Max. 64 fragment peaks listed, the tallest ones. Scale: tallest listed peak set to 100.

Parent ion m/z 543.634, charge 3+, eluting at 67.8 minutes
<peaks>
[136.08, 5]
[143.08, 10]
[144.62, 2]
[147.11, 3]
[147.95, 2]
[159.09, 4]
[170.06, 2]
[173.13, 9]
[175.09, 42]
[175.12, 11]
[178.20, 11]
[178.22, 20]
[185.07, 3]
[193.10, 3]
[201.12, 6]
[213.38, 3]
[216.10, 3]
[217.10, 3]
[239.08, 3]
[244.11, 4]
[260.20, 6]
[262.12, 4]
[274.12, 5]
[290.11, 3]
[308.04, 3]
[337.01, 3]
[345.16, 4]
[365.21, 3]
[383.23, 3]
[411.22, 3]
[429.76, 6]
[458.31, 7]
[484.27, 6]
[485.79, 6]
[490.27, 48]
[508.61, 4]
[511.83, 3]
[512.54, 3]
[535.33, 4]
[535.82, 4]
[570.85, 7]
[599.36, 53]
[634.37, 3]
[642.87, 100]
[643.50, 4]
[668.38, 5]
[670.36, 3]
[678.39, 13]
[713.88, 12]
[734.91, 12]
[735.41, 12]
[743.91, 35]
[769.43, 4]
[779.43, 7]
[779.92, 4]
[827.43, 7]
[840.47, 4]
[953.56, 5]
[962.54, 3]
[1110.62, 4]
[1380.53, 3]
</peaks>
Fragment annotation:
  175.12 y1 +R
  458.31 y4 +AVL
  485.79 y9++
  535.33 y10++ +V
  570.85 y11++ +A
  599.36 y12++ +G
  642.87 y13++ +S
  743.91 y14++ +W(ox)
  779.43 y15++ +A
  143.08 b2 +AA
  345.16 b3 +W(ox)
  769.43 y7-NH3
  840.47 y8-NH3
  953.56 y9-NH3
  634.37 y13-NH3++
  734.91 y14-H2O++
  735.41 y14-NH3++
  216.10 int SGA
  262.12 int W(ox)S-CO
  274.12 int AW(ox)
  290.11 int W(ox)S
  159.09 imm. W
Ranking: {"AAW(ox)SGAVLAGRDAVLR": "probable"}
Elemental formula: C71H117N23O21
Cleavages seen: 9 of 15
Measured neutral mass: 1627.880 Da
Order taken from the database: L8-D12, A13-L15

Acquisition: The biological material was derived from Macaca mulatta. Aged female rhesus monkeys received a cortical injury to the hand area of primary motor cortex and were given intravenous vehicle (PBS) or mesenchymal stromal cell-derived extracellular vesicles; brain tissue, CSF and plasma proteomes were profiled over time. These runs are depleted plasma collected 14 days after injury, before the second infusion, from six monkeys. Proteolytic enzyme: trypsin. Fragmentation: HCD; instrument: Orbitrap Fusion Lumos.